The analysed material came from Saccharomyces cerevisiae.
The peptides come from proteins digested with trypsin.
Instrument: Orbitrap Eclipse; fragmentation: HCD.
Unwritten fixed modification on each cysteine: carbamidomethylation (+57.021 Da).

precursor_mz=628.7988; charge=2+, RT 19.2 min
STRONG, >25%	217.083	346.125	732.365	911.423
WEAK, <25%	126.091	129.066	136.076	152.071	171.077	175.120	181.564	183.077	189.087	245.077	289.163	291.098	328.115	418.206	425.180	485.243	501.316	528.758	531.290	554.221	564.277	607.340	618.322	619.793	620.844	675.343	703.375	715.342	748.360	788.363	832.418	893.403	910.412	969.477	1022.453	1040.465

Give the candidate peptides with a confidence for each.
#1 [Acetyl]-SASHESDLAAAR (confidence 85%)
#2 none of these (confidence 15%)

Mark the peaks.
832.418 (y(8)), 175.120 (y(1)), 485.243 (y(9)(2+)), 703.375 (y(7)), 501.316 (y(5)), 969.477 (y(9)), 528.758 (y(10)(2+)), 425.180 (b(4)), 183.077 (b(2)-18), 564.277 (y(11)(2+)), 554.221 (b(5)), 619.793 (parent-18(2+))

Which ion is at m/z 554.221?
m/z 554.221 = b(5); the first 5 residues (SASHE), charge 1+.

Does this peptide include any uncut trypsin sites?
There are none.